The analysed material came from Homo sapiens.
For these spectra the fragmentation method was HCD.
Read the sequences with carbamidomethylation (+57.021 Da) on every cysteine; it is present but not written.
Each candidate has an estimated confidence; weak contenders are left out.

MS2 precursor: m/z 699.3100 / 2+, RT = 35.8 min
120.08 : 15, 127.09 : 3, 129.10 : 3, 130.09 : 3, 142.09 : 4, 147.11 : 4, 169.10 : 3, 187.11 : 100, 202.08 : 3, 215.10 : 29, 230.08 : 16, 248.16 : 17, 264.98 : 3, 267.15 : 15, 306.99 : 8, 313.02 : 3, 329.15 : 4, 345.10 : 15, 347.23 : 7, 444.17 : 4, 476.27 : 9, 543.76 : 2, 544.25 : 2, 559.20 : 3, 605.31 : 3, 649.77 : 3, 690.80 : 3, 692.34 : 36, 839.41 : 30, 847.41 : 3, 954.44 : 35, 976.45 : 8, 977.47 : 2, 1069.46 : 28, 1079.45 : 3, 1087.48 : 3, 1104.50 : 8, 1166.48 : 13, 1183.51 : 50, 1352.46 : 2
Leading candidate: DVNDDFSEEVTK [90%]
PTMs: none
Molecular formula: C58H88N14O26
Calculated monoisotopic mass: 1396.5994 Da
Precursor mass error: +4.3 ppm
Source protein: Deoxyguanosine kinase, mitochondrial (DGUOK, Q16854)
Location: 251-262
Protein's organism: Homo sapiens
Neutral mass: 1396.605 Da
Residues the ladder does not order: D1-V2
Peak assignments: 120.08 immonium F, 129.10 y_1-18, 130.09 y_1-17, 147.11 y_1, 187.11 a_2, 202.08 ND-28 internal, 215.10 b_2, 230.08 ND internal, 248.16 y_2, 329.15 b_3, 345.10 NDD internal, 347.23 y_3, 444.17 b_4, 476.27 y_4, 559.20 b_5, 605.31 y_5, 692.34 y_6, 839.41 y_7, 954.44 y_8, 1069.46 y_9, 1166.48 y_10-17, 1183.51 y_10